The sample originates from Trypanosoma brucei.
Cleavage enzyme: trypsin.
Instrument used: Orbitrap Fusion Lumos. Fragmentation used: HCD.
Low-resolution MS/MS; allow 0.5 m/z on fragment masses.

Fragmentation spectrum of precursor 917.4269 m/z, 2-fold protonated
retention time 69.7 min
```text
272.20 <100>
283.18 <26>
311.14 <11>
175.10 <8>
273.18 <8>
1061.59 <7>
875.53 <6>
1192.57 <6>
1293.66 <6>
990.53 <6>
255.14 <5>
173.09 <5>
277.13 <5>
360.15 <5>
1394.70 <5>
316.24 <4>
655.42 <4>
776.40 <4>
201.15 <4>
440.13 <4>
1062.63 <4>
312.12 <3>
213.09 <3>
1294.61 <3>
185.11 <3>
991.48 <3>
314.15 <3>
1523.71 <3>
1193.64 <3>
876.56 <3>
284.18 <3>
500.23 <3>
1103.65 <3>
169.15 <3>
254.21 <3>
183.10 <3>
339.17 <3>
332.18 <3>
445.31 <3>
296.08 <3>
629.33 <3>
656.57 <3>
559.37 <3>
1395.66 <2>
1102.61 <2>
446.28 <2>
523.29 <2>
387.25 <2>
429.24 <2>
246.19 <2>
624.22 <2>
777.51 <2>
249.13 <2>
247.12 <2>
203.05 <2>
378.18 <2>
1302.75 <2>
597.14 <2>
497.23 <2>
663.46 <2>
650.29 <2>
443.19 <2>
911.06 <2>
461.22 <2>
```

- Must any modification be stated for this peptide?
  Nope.

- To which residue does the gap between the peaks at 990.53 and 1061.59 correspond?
  The gap comes to 71.06. The residue that fits is alanine (A), residue mass 71.04.

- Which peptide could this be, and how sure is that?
  YFETTMADVFELDPR, 0.99

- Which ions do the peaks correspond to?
  175.10 -> y1 | 254.21 -> y2-H2O | 255.14 -> y2-NH3 | 272.20 -> y2 | 283.18 -> a2 | 311.14 -> b2 | 387.25 -> y3 | 440.13 -> b3 | 500.23 -> y4 | 523.29 -> b4-H2O | 624.22 -> b5-H2O | 629.33 -> y5 | 776.40 -> y6 | 777.51 -> y6 iso1 | 875.53 -> y7 | 876.56 -> y7 iso1 | 990.53 -> y8 | 991.48 -> y8 iso1 | 1061.59 -> y9 | 1062.63 -> y9 iso1 | 1192.57 -> y10 | 1193.64 -> y10 iso1 | 1293.66 -> y11 | 1294.61 -> y11 iso1 | 1394.70 -> y12 | 1395.66 -> y12 iso1 | 1523.71 -> y13